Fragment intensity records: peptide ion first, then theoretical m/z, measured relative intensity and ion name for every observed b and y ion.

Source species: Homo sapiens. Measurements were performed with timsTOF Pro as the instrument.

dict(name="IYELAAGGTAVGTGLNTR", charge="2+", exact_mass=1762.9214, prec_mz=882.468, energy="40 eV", moz=[277.155,390.210,406.197,519.281,560.315,590.318,661.356,661.363,718.377,718.384,775.398,817.453,876.446,888.490,947.483,989.537,1046.552,1046.559,1103.573,1103.580,1174.617,1204.621,1245.655,1358.739,1374.726,1487.781,1488.769,1650.845], I=[13.9,17.3,62.2,34.1,11.2,38.2,68.6,39.6,43.8,100.0,9.1,56.6,10.3,32.5,15.1,6.5,38.8,31.5,55.4,47.0,44.5,1.4,14.5,10.3,6.5,11.8,8.0,7.4], ann=["b2","y3","b3","b4","y5","b5","b6","y6","b7","y7","b8","y8","b9","y9","b10","y10","b11","y11","b12","y12","y13","b13","y14","y15","b15","y16","b16","y17"])

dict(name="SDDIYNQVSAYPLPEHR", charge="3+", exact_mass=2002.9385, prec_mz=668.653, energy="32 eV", moz=[312.178,318.093,538.273,651.357,708.284,748.410,787.392,911.473,982.510,1069.542,1168.611,1256.543], I=[51.4,87.0,54.2,49.1,53.7,100.0,57.6,45.8,31.1,23.2,35.6,48.6], ann=["y2","b3","y4","y5","b6","y6","y13^2+","y7","y8","y9","y10","b11"])

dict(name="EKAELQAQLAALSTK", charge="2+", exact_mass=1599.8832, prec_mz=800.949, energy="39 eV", moz=[329.182,448.277,458.225,571.309,590.351,703.435,902.531,1030.589,1143.673,1266.705,1272.716,1343.753], I=[89.8,77.1,72.0,86.4,100.0,71.2,87.3,67.8,74.6,39.8,44.1,35.6], ann=["b3","y4","b4","b5","y6","y7","y9","y10","y11","b12","y12","y13"])

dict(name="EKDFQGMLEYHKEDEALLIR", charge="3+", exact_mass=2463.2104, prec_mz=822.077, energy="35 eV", moz=[373.172,585.408,612.341,648.299,693.872,714.451,753.856,814.936,829.478,908.967,949.445,958.520,972.996,1046.530,1086.615,1104.044,1223.674], I=[100.0,24.5,55.4,52.0,37.8,22.3,47.2,3.9,27.9,60.9,45.9,33.1,39.1,20.2,24.9,37.8,33.1], ann=["b3","y5","y10^2+","b5","y11^2+","y6","b12^2+","y13^2+","y7","y15^2+","b8","y8","y16^2+","y17^2+","y9","y18^2+","y10"])

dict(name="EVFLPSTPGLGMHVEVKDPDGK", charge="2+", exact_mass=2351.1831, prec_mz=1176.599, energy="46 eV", moz=[376.187,416.214,489.271,659.336,758.404], I=[83.3,100.0,56.5,60.2,75.0], ann=["b3","y4","b4","y6","y7"])

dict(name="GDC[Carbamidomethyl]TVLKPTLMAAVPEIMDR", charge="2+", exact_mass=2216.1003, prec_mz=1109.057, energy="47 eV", moz=[533.202,646.286,760.366,774.381,930.471,1085.566], I=[48.3,58.6,100.0,68.9,55.2,60.9], ann=["b5","b6","y6","b7","y8","b10"])

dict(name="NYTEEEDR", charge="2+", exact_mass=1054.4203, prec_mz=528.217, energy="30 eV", moz=[419.188,548.231,677.274,778.321,941.385], I=[48.4,49.1,60.9,100.0,37.9], ann=["y3","y4","y5","y6","y7"])

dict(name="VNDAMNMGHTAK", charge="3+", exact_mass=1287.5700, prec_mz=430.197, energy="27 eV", moz=[319.198,329.146,456.257,513.278,538.237,644.318,758.361,889.402,960.439], I=[77.6,41.3,37.8,51.0,100.0,90.2,73.4,57.3,56.6], ann=["y3","b3","y4","y5","y10^2+","y6","y7","y8","y9"])

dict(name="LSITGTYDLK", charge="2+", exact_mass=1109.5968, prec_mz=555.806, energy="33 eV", moz=[201.123,260.197,314.207,375.224,415.255,472.277,538.287,573.324,639.335,696.356,736.388,797.404,851.415,910.488,997.520], I=[4.1,7.7,3.5,7.9,4.3,3.0,8.4,2.5,7.1,36.9,2.7,100.0,1.6,25.1,24.0], ann=["b2","y2","b3","y3","b4","b5","y4","b6","y5","y6","b7","y7","b8","y8","y9"])

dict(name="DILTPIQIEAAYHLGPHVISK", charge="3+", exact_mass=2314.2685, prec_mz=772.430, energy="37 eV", moz=[229.118,342.202,443.250,680.409,831.952,850.515,888.494,937.020,985.031,987.544,987.573,1044.086,1292.711,1534.838], I=[60.9,37.5,66.6,34.3,48.2,23.9,19.9,100.0,37.5,39.5,31.5,49.4,13.9,18.7], ann=["b2","b3","b4","y6","y15^2+","y8","y16^2+","y17^2+","b18^2+","y18^2+","y9","y19^2+","y12","y14"])

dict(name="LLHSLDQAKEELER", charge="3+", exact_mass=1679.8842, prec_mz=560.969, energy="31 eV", moz=[364.234,417.246,451.266,546.288,659.336,675.331,679.377,727.865,753.894,784.407,803.426,807.436,874.463,878.473,1117.548,1230.632], I=[13.8,51.1,48.9,56.4,44.1,43.6,50.0,100.0,29.2,41.5,45.8,25.0,46.3,16.5,18.1,52.1], ann=["b3","y3","b4","y4","y11^2+","y5","b6","y12^2+","b13^2+","y13^2+","y6","b7","y7","b8","y9","y10"])

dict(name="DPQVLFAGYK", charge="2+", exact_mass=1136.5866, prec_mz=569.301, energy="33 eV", moz=[310.176,341.146,367.198,438.235,440.214,553.298,585.303,698.387,797.456,925.514], I=[42.9,76.3,74.8,63.6,47.5,60.6,43.9,66.2,100.0,58.1], ann=["y2","b3","y3","y4","b4","b5","y5","y6","y7","y8"])